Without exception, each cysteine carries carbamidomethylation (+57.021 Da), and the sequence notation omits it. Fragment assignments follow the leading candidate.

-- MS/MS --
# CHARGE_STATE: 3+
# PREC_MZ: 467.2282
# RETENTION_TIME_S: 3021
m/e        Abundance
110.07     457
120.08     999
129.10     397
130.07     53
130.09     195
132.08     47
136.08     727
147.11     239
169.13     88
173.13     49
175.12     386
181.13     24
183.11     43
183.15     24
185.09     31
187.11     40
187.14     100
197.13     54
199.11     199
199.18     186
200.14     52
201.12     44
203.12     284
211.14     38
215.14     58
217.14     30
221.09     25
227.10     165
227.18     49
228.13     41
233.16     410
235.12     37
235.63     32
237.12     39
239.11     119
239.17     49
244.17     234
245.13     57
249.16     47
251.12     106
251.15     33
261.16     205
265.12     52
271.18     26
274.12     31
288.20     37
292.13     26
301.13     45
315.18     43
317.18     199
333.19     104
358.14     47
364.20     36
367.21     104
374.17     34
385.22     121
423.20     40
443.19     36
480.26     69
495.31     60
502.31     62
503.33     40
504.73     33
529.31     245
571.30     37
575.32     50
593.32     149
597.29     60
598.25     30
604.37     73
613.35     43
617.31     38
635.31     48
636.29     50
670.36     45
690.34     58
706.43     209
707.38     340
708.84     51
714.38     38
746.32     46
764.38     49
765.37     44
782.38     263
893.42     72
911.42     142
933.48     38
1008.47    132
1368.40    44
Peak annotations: 147.11 y1, 385.22 y3, 635.31 y5, 782.38 y6, 911.42 y7, 1008.47 y8, 504.73 y8++, 261.16 b2, 765.37 b6, 129.10 y1-H2O, 130.09 y1-NH3, 367.21 y3-H2O, 617.31 y5-H2O, 764.38 y6-H2O, 893.42 y7-H2O, 233.16 a2, 364.20 a3, 199.11 int PE-CO, 227.10 int PE, 239.11 int HT, 301.13 int YH, 358.14 int MPE, 374.17 int PEF, 110.07 imm. H, 120.08 imm. F, 136.08 imm. Y
First choice: IFMPEFSYHTK, probability 99%
Mods: none
Chemical formula: C67H94N14O17S
Mass error: -1.0 ppm
Matched intensity: 53%
Bond coverage: 7 of 10
Source protein: Fasciclin-1 isoform X1 (LOC411344, A0A7M7MN03)
Protein positions: 545-555
Species: Apis mellifera
Precursor neutral mass: 1398.663 Da
Order taken from the database: I1-F2, S7-Y8, H9-T10

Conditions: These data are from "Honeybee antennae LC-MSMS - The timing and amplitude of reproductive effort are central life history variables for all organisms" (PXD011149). The sample is from Apis mellifera. Digestion enzyme: trypsin. These spectra were measured on Q Exactive.